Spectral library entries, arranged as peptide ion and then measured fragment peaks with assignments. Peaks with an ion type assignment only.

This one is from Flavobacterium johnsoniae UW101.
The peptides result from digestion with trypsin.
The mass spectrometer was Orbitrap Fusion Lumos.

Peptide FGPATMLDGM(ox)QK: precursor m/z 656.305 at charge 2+
939.427 | 100 y8+; 129.102 | 88 y1-H2O+; 707.339 | 72 y6+; 594.255 | 71 y5+; 120.080 | 59 imm F; 838.377 | 53 y7+
875.431 | 47 y8-CH4SO+; 147.113 | 46 y1+; 530.259 | 39 y5-CH4SO+; 479.227 | 36 y4+; 554.264 | 33 y10++; 1010.469 | 32 y9+
774.385 | 31 y7-CH4SO+; 130.086 | 30 y1-NH3+; 258.145 | 28 y2-NH3+; 545.259 | 27 y10-H2O++; 643.342 | 26 y6-CH4SO+; 302.150 | 19 b3+
Estimated confidence: very strong, 99%

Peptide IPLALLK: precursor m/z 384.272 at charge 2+
86.096 | 100 imm L/I; 282.181 | 59 PLA internal; 395.265 | 51 b4+; 183.149 | 43 a2+; 147.112 | 34 y1+; 557.401 | 34 y5+
211.144 | 30 b2+; 444.318 | 28 y4+; 260.196 | 25 y2+; 367.269 | 23 a4+; 654.452 | 20 y6+; 327.731 | 20 y6++
298.211 | 19 LAL internal; 130.086 | 19 y1-NH3+; 185.128 | 17 LA internal; 373.280 | 17 y3+; 129.102 | 16 y1-H2O+
Estimated confidence: very strong, 99%